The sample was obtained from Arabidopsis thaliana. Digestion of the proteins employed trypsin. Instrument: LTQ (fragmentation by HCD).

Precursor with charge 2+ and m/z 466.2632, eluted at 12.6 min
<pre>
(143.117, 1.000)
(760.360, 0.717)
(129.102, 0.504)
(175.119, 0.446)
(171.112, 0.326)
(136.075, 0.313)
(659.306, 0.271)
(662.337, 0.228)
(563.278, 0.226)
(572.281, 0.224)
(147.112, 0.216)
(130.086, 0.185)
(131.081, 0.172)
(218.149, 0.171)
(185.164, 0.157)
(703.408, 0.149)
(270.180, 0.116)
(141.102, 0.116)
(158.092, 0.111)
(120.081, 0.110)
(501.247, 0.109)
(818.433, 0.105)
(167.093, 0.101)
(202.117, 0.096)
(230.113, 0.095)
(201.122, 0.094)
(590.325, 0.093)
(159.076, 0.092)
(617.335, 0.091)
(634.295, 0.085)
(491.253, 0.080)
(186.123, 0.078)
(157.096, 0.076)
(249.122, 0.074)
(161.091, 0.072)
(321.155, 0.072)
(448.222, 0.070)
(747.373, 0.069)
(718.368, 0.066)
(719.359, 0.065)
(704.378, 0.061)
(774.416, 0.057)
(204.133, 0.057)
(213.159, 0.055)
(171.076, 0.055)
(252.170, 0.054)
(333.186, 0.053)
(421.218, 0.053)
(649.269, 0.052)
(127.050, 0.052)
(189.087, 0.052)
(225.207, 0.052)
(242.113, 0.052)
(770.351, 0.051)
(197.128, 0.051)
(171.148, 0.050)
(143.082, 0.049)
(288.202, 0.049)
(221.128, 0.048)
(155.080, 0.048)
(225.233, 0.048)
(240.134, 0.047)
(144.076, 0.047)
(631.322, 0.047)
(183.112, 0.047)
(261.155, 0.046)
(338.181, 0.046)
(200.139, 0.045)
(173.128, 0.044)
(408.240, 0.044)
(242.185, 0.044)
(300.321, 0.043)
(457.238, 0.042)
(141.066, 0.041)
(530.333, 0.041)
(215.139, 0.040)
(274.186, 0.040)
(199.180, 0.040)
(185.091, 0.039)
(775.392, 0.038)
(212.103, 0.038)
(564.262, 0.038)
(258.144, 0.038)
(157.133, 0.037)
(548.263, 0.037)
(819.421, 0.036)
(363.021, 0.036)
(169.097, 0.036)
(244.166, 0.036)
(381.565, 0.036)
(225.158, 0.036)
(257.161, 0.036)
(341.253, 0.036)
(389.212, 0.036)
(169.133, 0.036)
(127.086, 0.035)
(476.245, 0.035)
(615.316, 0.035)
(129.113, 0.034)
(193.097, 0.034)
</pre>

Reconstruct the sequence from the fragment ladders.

With a charge of 2+, the precursor at m/z 466.2632 amounts to 930.512 Da as a neutral molecule.

y ions read from the C-terminal end; the starting point is water plus a proton (19.018):
y1 147.112: +128.094 = K
y2 204.133: +57.021 = G
y3 261.155: +57.022 = G
y? 389.212: +128.057 = perhaps Q, or A + G (order unknown)
y? 476.245: +87.033 = S
y? 563.278: +87.033 = S
y? 662.337: +99.059 = V
y? 818.433: +156.096 = perhaps R, or G + V (order unknown)
The whole peptide (MH+) lies 113.09 above the last y ion, matching L/I

b fragments, read from the N-terminus, starting with one proton (1.007):
b2 171.112: +170.105 = perhaps A + V, or G + L/I (order unknown)
b3 270.180: +99.068 = V

b 171.112 plus y 818.433 differs from the neutral mass plus two protons by 57.02 = G

Partial sequence: LGVVSS<gap 128.057>GGK. Read L as L or I.

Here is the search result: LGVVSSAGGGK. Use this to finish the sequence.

128.057 Da is AG, whose residues add up to 128.059.
Peptide mass: 930.513 Da (calculated).

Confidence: very high, 99%
Assignments:
- a2, 143.12
- y1-H2O, 129.10
- b2, 171.11
- y8, 662.34
- y7, 563.28
- y1, 147.11
- y1-NH3, 130.09
- b3, 270.18
- y10, 818.43
- y6-NH3++, 230.11
- y2-H2O, 186.12
- y2, 204.13
- b3-H2O, 252.17
- y3, 261.16
- a3, 242.19
- y5, 389.21
- y6, 476.25